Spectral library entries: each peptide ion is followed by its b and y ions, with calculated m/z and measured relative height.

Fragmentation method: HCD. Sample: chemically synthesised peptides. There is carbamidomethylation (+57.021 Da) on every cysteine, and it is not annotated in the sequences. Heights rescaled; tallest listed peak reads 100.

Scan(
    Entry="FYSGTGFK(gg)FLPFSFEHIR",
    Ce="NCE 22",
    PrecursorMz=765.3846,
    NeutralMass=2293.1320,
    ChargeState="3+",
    mzs=np.array([175.119, 288.203, 311.139, 351.190, 394.706, 398.171, 425.262, 516.767, 554.305, 556.240, 573.309, 575.272, 631.814, 646.843, 701.373, 753.874, 767.912, 788.405, 841.446, 869.957, 920.481, 935.473, 948.991, 992.507, 1002.468, 1003.975, 1032.526, 1074.039, 1145.610, 1149.536, 1262.620]),
    intensities=np.array([3, 1, 23, 2, 2, 8, 3, 55, 3, 3, 7, 1, 6, 2, 7, 2, 4, 10, 3, 15, 9, 10, 19, 100, 3, 3, 58, 10, 4, 6, 15]),
    label=["y1", "y2", "b2", "y5(2+)", "y6(2+)", "b3", "y3", "y8(2+)", "y4", "b5", "y9(2+)", "b9(2+)", "b10(2+)", "y10(2+)", "y5", "b12(2+)", "y11(2+)", "y6", "y12(2+)", "y13(2+)", "y14(2+)", "y7", "y15(2+)", "y16(2+)", "b8", "b16(2+)", "y8", "y17(2+)", "y9", "b9", "b10"]
)

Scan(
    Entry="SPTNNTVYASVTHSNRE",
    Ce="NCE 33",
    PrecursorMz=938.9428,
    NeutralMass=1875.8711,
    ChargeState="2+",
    mzs=np.array([148.060, 185.092, 286.140, 304.162, 400.183, 418.204, 505.237, 514.226, 582.276, 615.273, 642.295, 714.342, 743.343, 796.377, 842.411, 846.900, 895.427, 929.444, 1000.481, 1163.544, 1262.612, 1363.660, 1477.703, 1591.746, 1692.794]),
    intensities=np.array([3, 13, 7, 3, 7, 6, 16, 9, 3, 8, 23, 3, 32, 4, 14, 3, 6, 40, 49, 100, 37, 27, 11, 6, 8]),
    label=["y1", "b2", "b3", "y2", "b4", "y3", "y4", "b5", "y10(2+)", "b6", "y5", "b7", "y6", "y14(2+)", "y7", "y15(2+)", "y16(2+)", "y8", "y9", "y10", "y11", "y12", "y13", "y14", "y15"]
)

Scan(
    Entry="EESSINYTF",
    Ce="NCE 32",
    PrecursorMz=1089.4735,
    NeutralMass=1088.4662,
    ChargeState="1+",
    mzs=np.array([166.086, 259.092, 267.134, 346.124, 430.197, 433.157, 544.240, 546.241, 660.284, 823.347, 924.395]),
    intensities=np.array([13, 100, 70, 40, 11, 49, 11, 17, 17, 17, 2]),
    label=["y1", "b2", "y2", "b3", "y3", "b4", "y4", "b5", "b6", "b7", "b8"]
)

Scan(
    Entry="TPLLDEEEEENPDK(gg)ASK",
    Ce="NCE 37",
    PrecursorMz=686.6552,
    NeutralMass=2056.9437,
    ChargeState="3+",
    mzs=np.array([147.113, 199.108, 234.145, 305.182, 312.192, 380.203, 425.276, 540.303, 547.320, 662.347, 669.345, 759.400, 798.388, 873.442, 927.431, 956.426, 1002.485, 1056.473, 1131.528, 1185.516, 1260.570]),
    intensities=np.array([12, 20, 19, 20, 35, 35, 17, 29, 33, 26, 25, 100, 28, 19, 20, 1, 9, 7, 4, 3, 2]),
    label=["y1", "b2", "y2", "y3", "b3", "y6(2+)", "b4", "b5", "y4", "y5", "b6", "y6", "b7", "y7", "b8", "b16(2+)", "y8", "b9", "y9", "b10", "y10"]
)

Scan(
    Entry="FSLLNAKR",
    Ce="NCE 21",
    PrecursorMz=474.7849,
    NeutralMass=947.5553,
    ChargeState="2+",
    mzs=np.array([175.119, 235.108, 301.193, 303.214, 348.192, 357.735, 374.251, 401.251, 461.276, 488.294, 575.319, 601.378, 646.356, 714.462, 774.451, 801.494]),
    intensities=np.array([16, 37, 5, 6, 25, 100, 12, 81, 7, 83, 3, 78, 3, 60, 4, 27]),
    label=["y1", "b2", "y5(2+)", "y2", "b3", "y6(2+)", "y3", "y7(2+)", "b4", "y4", "b5", "y5", "b6", "y6", "b7", "y7"]
)

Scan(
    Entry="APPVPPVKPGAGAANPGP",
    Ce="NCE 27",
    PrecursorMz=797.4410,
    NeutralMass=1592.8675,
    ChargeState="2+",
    mzs=np.array([116.071, 169.097, 173.092, 266.150, 270.145, 365.218, 384.188, 462.271, 570.332, 605.851, 615.336, 658.392, 662.872, 711.399, 713.396, 739.909, 761.922, 786.487, 808.395, 936.490, 1068.620, 1132.611, 1139.657, 1210.694, 1229.664, 1324.737, 1328.732, 1425.785]),
    intensities=np.array([7, 20, 10, 30, 100, 59, 8, 4, 2, 2, 32, 2, 9, 6, 8, 13, 22, 2, 5, 2, 1, 6, 3, 9, 76, 53, 2, 13]),
    label=["y1", "b2", "y2", "b3", "y3", "b4", "y4", "b5", "b13(2+)", "b14(2+)", "y14(2+)", "b7", "b15(2+)", "b16(2+)", "y16(2+)", "b17(2+)", "y17(2+)", "b8", "y10", "y11", "b12", "y13", "b13", "b14", "y14", "b15", "y15", "y16"]
)

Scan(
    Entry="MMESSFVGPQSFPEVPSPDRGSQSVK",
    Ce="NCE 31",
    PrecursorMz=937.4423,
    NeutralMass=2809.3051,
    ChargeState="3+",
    mzs=np.array([147.113, 246.181, 263.088, 333.213, 392.131, 479.163, 530.773, 566.195, 579.299, 605.325, 628.833, 713.263, 741.881, 761.426, 815.415, 858.931, 971.487, 973.506, 999.998, 1049.532, 1060.538, 1123.066, 1157.591, 1166.582, 1210.098, 1256.659, 1274.619, 1385.702, 1482.755, 1629.823, 1716.855]),
    intensities=np.array([12, 4, 38, 5, 20, 9, 3, 4, 18, 4, 9, 6, 37, 14, 11, 9, 26, 11, 55, 16, 6, 5, 100, 4, 4, 16, 5, 4, 74, 8, 5]),
    label=["y1", "y2", "b2", "y3", "b3", "b4", "y10(2+)", "b5", "y11(2+)", "y6", "y12(2+)", "b6", "y14(2+)", "y7", "y15(2+)", "y16(2+)", "y18(2+)", "y9", "y19(2+)", "y20(2+)", "y10", "y21(2+)", "y11", "y22(2+)", "y23(2+)", "y12", "y24(2+)", "y13", "y14", "y15", "y16"]
)

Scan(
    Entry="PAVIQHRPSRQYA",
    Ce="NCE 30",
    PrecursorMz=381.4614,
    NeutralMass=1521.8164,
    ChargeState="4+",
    mzs=np.array([169.097, 268.166, 338.846, 381.556, 419.227, 424.242, 439.236, 475.928, 478.597, 507.765, 571.794, 628.336, 646.367, 677.871, 721.363]),
    intensities=np.array([52, 47, 5, 9, 9, 19, 22, 10, 5, 98, 65, 100, 6, 11, 25]),
    label=["b2", "b3", "y8(3+)", "b10(3+)", "y10(3+)", "b11(3+)", "y7(2+)", "y12(3+)", "b12(3+)", "y8(2+)", "y9(2+)", "y10(2+)", "b6", "y11(2+)", "y6"]
)

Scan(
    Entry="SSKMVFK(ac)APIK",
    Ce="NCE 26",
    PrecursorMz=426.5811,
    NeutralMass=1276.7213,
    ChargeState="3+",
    mzs=np.array([147.113, 175.071, 179.128, 214.647, 260.197, 267.141, 299.700, 303.166, 357.250, 373.234, 425.728, 428.287, 434.207, 533.275, 552.336, 595.852, 598.392, 745.461, 844.529, 850.449, 921.486, 975.570]),
    intensities=np.array([35, 7, 8, 8, 11, 3, 9, 13, 86, 17, 10, 100, 41, 65, 22, 18, 84, 46, 11, 4, 4, 14]),
    label=["y1", "b2", "y3(2+)", "y4(2+)", "y2", "b5(2+)", "y5(2+)", "b3", "y3", "y6(2+)", "b7(2+)", "y4", "b4", "b5", "y9(2+)", "y10(2+)", "y5", "y6", "y7", "b7", "b8", "y8"]
)

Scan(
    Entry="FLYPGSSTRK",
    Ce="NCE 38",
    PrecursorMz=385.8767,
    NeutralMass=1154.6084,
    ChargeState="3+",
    mzs=np.array([147.113, 261.160, 289.666, 303.214, 318.177, 366.704, 404.262, 424.223, 491.294, 578.326, 635.347, 732.400]),
    intensities=np.array([8, 11, 1, 2, 2, 30, 5, 2, 12, 28, 100, 34]),
    label=["y1", "b2", "y5(2+)", "y2", "y6(2+)", "y7(2+)", "y3", "b3", "y4", "y5", "y6", "y7"]
)

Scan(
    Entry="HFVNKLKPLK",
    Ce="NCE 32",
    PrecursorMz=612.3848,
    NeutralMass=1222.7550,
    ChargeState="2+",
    mzs=np.array([147.113, 260.197, 285.135, 357.250, 384.203, 434.264, 482.790, 485.345, 498.246, 539.332, 543.855, 598.429, 626.341, 726.524, 739.425, 840.567, 867.520, 939.635, 1086.703]),
    intensities=np.array([31, 7, 100, 75, 10, 8, 4, 13, 5, 28, 22, 10, 15, 4, 19, 21, 22, 61, 31]),
    label=["y1", "y2", "b2", "y3", "b3", "b7(2+)", "b8(2+)", "y4", "b4", "b9(2+)", "y9(2+)", "y5", "b5", "y6", "b6", "y7", "b7", "y8", "y9"]
)

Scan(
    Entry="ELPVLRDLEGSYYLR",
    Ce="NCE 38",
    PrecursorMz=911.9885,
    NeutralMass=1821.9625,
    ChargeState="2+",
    mzs=np.array([175.119, 243.134, 288.203, 340.187, 439.255, 451.266, 614.330, 636.323, 692.865, 701.362, 708.440, 758.383, 790.925, 823.467, 847.467, 887.426, 936.551, 1000.510, 1065.594, 1115.537, 1122.615, 1209.647, 1372.711, 1535.774, 1648.858]),
    intensities=np.array([100, 25, 11, 16, 8, 8, 7, 7, 5, 7, 9, 60, 30, 28, 61, 20, 7, 50, 16, 46, 2, 14, 15, 7, 2]),
    label=["y1", "b2", "y2", "b3", "b4", "y3", "y4", "y10(2+)", "y11(2+)", "y5", "b6", "y6", "y13(2+)", "b7", "y14(2+)", "y7", "b8", "y8", "b9", "y9", "b10", "b11", "b12", "b13", "b14"]
)

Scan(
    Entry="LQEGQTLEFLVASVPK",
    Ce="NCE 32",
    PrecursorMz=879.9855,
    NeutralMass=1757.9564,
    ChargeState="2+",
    mzs=np.array([147.113, 242.150, 244.166, 343.234, 371.193, 428.214, 430.266, 501.303, 556.273, 600.372, 602.353, 713.456, 823.443, 860.524, 899.447, 989.567, 1046.515, 1102.651, 1159.599, 1203.698, 1258.668, 1331.757, 1388.778, 1517.821]),
    intensities=np.array([9, 91, 100, 10, 20, 9, 15, 32, 5, 18, 2, 13, 1, 24, 4, 33, 7, 23, 4, 30, 2, 8, 22, 31]),
    label=["y1", "b2", "y2", "y3", "b3", "b4", "y4", "y5", "b5", "y6", "y11(2+)", "y7", "y15(2+)", "y8", "b8", "y9", "b9", "y10", "b10", "y11", "b11", "y12", "y13", "y14"]
)